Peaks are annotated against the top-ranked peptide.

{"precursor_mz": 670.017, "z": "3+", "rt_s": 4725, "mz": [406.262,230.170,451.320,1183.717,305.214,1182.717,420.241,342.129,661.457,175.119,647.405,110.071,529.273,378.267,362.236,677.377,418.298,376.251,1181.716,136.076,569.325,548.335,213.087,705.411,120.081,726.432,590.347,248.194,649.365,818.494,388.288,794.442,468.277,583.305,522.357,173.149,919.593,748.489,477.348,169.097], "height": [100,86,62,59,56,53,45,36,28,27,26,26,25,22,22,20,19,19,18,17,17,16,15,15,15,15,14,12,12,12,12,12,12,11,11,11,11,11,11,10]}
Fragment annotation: y(1) (451.32), y(4) (726.43), b(3) (649.37), whole tag (305.21)
Possible peptides:
  (tmtpro)-C(cam)LAENSM(ox)GVSSTK(tmtpro): 70%
  (tmtpro)-DIGSALTRMC(cam)MRHR: 15%
Observed mass: 2007.029 Da

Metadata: The sample derives from Homo sapiens. The digest was prepared with trypsin. The measurements used Orbitrap Exploris 480 as the mass spectrometer and HCD for fragmentation.